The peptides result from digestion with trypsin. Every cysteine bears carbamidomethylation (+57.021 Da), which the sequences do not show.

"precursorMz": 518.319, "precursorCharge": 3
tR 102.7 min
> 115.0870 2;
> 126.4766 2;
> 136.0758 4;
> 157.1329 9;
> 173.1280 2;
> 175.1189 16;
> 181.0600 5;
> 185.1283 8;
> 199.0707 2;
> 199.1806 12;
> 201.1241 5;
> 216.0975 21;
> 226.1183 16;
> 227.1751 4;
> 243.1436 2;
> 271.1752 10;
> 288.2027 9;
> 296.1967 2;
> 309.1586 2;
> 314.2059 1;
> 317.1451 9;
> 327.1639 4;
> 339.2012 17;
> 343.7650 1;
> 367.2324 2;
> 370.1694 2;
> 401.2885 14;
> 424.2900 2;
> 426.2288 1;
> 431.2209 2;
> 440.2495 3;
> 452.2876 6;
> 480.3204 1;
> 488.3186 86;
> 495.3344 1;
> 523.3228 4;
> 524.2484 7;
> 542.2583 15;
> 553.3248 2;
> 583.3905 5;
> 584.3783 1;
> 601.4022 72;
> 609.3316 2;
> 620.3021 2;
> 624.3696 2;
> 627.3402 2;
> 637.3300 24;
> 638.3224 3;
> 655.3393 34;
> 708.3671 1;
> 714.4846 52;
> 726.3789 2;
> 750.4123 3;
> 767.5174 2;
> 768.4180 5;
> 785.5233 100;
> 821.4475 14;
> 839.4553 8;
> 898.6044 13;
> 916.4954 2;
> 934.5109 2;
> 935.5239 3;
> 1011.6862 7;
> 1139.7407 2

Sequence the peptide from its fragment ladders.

The precursor at m/z 518.319 with charge 3+ has a neutral mass of 1551.935 Da.

Take water plus a proton (19.018) as the start and read the y series from the C-terminus:
y1 175.1189: +156.1011 = R
y2 288.2027: +113.0838 = L/I
y3 401.2885: +113.0858 = L/I
y4 488.3186: +87.0301 = S
y5 601.4022: +113.0836 = L/I
y6 714.4846: +113.0824 = L/I
y7 785.5233: +71.0387 = A
y8 898.6044: +113.0811 = L/I
y9 1011.6862: +113.0818 = L/I
y10 1139.7407: +128.0545 = Q
From the final y ion to the full peptide (MH+): 413.20 = a gap, left open

From the N-terminus, the b series, with one proton (1.007) as its origin:
b2 216.0975: +215.0902 = possibly N + T, or Q + S (order not shown)
b3 317.1451: +101.0476 = T
b5 542.2583: +225.1132 = possibly P + Q (order not shown)
b6 655.3393: +113.0810 = L/I
b7 768.4180: +113.0787 = L/I
b8 839.4553: +71.0373 = A

Joining the ladders at b 317.1451 and y 1139.7407: 97.06 = P

Together the steps give [215.0902]TPQLLALLSLLR, with each open stretch written as its mass. L = Leu or Ile.

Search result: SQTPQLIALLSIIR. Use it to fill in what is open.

SQ weighs 215.091, for the gap of 215.0902.
Total: 1551.935 Da calculated, 1551.935 Da from the precursor.

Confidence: 0.99
Assignments: 157.13 (internal IA-CO), 173.13 (internal LS-CO), 175.12 (y1), 185.13 (internal IA), 199.07 (b2-NH3), 199.18 (internal LI-CO), 201.12 (internal LS), 216.10 (b2), 226.12 (internal PQ), 227.18 (internal LI), 271.18 (y2-NH3), 288.20 (y2), 296.20 (internal LLS-H2O), 314.21 (internal LLS), 317.15 (b3), 327.16 (internal QTP), 339.20 (internal PQL), 401.29 (y3), 440.25 (internal TPQL), 452.29 (internal PQLI), 488.32 (y4), 523.32 (internal PQLIA), 524.25 (b5-H2O), 542.26 (b5), 583.39 (y5-H2O), 584.38 (y5-NH3), 601.40 (y5), 637.33 (b6-H2O), 655.34 (b6), 714.48 (y6), 750.41 (b7-H2O), 767.52 (y7-H2O), 768.42 (b7), 785.52 (y7), 821.45 (b8-H2O), 839.46 (b8), 898.60 (y8), 935.52 (b9-NH3), 1011.69 (y9), 1139.74 (y10)